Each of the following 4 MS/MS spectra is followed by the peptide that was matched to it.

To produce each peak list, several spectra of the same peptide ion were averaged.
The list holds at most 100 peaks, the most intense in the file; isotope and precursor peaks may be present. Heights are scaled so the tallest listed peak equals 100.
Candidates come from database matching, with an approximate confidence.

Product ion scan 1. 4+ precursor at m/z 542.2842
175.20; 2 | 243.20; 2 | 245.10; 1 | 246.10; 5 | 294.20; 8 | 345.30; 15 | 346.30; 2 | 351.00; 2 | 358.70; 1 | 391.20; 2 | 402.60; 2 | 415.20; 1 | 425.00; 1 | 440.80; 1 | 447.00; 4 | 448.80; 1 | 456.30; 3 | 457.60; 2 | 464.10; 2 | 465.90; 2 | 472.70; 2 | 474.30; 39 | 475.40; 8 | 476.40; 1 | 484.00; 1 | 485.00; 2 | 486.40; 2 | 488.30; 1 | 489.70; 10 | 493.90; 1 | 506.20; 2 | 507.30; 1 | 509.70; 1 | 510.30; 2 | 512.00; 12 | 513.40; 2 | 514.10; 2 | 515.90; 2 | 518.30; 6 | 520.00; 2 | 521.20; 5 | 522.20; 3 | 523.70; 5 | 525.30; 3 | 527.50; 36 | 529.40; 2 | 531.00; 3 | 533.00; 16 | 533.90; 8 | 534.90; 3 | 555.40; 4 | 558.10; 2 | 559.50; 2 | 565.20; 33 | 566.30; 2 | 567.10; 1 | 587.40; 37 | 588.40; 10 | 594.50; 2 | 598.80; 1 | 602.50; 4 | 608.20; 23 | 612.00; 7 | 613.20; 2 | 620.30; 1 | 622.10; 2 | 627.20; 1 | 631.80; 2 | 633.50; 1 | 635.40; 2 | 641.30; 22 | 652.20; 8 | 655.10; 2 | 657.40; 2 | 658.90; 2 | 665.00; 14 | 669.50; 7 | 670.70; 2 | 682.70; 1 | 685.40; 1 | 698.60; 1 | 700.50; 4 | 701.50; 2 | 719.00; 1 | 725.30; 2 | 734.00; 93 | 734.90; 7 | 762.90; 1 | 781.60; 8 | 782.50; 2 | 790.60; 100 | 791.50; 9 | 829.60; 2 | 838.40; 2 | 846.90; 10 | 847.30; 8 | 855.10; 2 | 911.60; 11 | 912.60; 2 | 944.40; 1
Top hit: DKNVAHSGNVSLDEIIEVAR [0.99]
Ion assignments:
| m/z | ion |
|---|---|
| 175.20 | y(1) |
| 246.10 | y(2) |
| 294.20 | y(5)++ |
| 345.30 | y(3) |
| 456.30 | y(4)-H2O |
| 474.30 | y(4) |
| 475.40 | y(4) isotope |
| 489.70 | b(14)+++ |
| 512.00 | b(10)++ |
| 527.50 | b(15)+++ |
| 555.40 | b(11)++ |
| 565.20 | b(16)+++ |
| 587.40 | y(5) |
| 588.40 | y(5) isotope |
| 608.20 | b(17)+++ |
| 612.00 | b(12)++ |
| 641.30 | b(18)+++ |
| 665.00 | b(19)+++ |
| 669.50 | b(13)++ |
| 700.50 | y(6) |
| 701.50 | y(6) isotope |
| 734.00 | b(14)++ |
| 790.60 | b(15)++ |
| 847.30 | b(16)++ |
| 911.60 | b(17)++ |

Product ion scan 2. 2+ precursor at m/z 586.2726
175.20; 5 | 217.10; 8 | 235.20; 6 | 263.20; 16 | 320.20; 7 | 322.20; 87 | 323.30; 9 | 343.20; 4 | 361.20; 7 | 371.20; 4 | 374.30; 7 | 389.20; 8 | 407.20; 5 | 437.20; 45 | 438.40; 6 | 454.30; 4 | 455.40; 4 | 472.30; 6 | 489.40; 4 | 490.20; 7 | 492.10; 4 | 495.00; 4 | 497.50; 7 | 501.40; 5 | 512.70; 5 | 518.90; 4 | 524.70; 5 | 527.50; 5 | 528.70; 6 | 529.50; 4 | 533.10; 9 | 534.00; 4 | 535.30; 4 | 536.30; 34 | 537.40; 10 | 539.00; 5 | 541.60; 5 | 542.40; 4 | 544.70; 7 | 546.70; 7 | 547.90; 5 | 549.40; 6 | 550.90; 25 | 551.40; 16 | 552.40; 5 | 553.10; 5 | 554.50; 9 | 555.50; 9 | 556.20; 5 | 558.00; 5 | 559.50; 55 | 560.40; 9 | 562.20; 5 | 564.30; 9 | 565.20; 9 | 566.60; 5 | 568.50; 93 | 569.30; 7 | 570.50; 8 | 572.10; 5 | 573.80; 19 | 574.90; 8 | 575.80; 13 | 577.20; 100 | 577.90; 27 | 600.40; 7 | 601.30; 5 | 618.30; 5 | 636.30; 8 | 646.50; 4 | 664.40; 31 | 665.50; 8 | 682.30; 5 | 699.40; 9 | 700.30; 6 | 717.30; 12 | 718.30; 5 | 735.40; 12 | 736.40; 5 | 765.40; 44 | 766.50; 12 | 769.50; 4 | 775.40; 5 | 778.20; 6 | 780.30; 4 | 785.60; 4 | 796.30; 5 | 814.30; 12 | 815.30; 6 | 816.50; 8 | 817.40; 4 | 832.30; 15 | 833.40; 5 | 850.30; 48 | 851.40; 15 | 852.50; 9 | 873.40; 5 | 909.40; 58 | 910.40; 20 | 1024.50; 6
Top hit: FDGSTQVDFR [0.99]
Ion assignments:
| m/z | ion |
|---|---|
| 175.20 | y(1) |
| 235.20 | a(2) |
| 263.20 | b(2) |
| 320.20 | b(3) |
| 322.20 | y(2) |
| 389.20 | b(4)-H2O |
| 407.20 | b(4) |
| 437.20 | y(3) |
| 438.40 | y(3) isotope |
| 490.20 | b(5)-H2O |
| 536.30 | y(4) |
| 537.40 | y(4) isotope |
| 577.20 | parent-H2O++ |
| 618.30 | b(6)-H2O |
| 636.30 | b(6) |
| 664.40 | y(5) |
| 665.50 | y(5) isotope |
| 717.30 | b(7)-H2O |
| 735.40 | b(7) |
| 736.40 | b(7) isotope |
| 765.40 | y(6) |
| 766.50 | y(6) isotope |
| 832.30 | b(8)-H2O |
| 850.30 | b(8) |
| 851.40 | b(8) isotope |
| 909.40 | y(8) |
| 910.40 | y(8) isotope |
| 1024.50 | y(9) |

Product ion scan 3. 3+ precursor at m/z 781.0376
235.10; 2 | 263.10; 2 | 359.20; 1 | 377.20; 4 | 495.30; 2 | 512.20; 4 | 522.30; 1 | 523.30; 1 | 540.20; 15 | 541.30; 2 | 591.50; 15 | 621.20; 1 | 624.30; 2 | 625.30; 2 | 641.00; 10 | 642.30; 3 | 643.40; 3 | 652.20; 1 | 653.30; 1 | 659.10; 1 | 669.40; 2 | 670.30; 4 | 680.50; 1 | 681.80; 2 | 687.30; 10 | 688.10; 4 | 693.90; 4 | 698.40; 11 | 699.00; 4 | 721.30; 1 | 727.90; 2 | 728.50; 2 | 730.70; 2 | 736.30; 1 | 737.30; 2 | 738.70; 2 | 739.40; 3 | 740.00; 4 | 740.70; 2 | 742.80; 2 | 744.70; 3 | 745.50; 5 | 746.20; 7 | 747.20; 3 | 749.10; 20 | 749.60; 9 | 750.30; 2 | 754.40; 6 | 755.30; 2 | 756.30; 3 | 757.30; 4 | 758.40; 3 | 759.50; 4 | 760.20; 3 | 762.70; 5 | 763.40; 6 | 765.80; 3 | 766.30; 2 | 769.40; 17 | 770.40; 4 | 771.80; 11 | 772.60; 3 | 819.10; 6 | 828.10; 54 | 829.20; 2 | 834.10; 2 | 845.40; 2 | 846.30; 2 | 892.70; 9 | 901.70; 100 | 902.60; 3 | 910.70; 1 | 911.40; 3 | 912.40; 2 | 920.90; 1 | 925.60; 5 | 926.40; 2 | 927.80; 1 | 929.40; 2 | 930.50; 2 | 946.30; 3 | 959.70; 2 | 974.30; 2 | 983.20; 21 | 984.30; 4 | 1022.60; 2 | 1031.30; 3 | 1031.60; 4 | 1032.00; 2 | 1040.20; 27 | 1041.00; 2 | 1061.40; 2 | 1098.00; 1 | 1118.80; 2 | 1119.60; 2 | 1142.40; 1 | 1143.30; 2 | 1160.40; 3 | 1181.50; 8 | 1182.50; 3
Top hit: DFNYFSATDVPSAEHVDSVLK [0.99]
Ion assignments:
| m/z | ion |
|---|---|
| 377.20 | b(3) |
| 540.20 | b(4) |
| 541.30 | b(4) isotope |
| 591.50 | y(11)++ |
| 641.00 | y(12)++ |
| 643.40 | y(6)-NH3 |
| 687.30 | b(5) |
| 698.40 | y(13)++ |
| 749.10 | y(14)++ |
| 756.30 | b(6)-H2O |
| 757.30 | b(6)-NH3 |
| 758.40 | b(6)-NH3 isotope |
| 828.10 | y(16)++ |
| 845.40 | b(7) |
| 892.70 | y(17)-H2O++ |
| 901.70 | y(17)++ |
| 946.30 | b(8) |
| 983.20 | y(18)++ or b(18)-H2O++ |
| 1040.20 | y(19)++ |
| 1061.40 | b(9) |
| 1160.40 | b(10) |
| 1181.50 | y(11) |
| 1182.50 | y(11) isotope |

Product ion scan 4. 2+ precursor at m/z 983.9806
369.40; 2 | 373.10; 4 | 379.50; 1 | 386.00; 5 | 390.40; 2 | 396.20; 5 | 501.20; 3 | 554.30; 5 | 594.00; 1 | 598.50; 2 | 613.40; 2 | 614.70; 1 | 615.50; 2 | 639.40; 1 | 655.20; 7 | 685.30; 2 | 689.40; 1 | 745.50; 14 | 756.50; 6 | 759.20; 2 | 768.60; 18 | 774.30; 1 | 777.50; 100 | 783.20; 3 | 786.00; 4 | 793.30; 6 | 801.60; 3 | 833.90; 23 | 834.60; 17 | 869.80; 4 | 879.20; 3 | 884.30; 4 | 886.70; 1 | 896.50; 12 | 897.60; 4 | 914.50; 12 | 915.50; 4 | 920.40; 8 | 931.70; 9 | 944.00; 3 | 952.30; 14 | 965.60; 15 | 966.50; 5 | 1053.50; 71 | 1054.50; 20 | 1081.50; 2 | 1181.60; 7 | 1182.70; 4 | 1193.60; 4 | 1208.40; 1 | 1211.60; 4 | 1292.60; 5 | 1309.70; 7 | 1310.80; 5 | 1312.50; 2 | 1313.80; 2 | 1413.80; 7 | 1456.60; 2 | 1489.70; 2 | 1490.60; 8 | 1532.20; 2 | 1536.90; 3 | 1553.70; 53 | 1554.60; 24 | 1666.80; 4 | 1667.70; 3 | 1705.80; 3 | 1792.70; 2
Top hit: GGSVLPM[Oxidation]QQPSLTTYESR [0.99]
Ion assignments:
| m/z | ion |
|---|---|
| 373.10 | y(3)-H2O |
| 396.20 | b(5)-H2O |
| 554.30 | y(4) |
| 655.20 | y(5) |
| 756.50 | y(6) |
| 768.60 | b(8)-H2O or y(13)-H2O++ |
| 777.50 | y(13)++ |
| 833.90 | y(14)++ |
| 896.50 | b(9)-H2O |
| 914.50 | b(9) |
| 915.50 | b(9) isotope |
| 1053.50 | y(9) |
| 1054.50 | y(9) isotope |
| 1081.50 | b(11)-NH3 |
| 1181.60 | y(10) |
| 1182.70 | y(10) isotope |
| 1193.60 | b(12)-H2O |
| 1211.60 | b(12) |
| 1292.60 | y(11)-NH3 |
| 1309.70 | y(11) |
| 1310.80 | y(11) isotope |
| 1413.80 | b(14) |
| 1553.70 | y(13) |
| 1554.60 | y(13) isotope |
| 1666.80 | y(14) |
| 1667.70 | y(14) isotope |
| 1705.80 | b(16) |
| 1792.70 | b(17) |

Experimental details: The sample under study is from Schizosaccharomyces pombe. Fragmentation method: CID. Fragment tolerance: 0.5 m/z.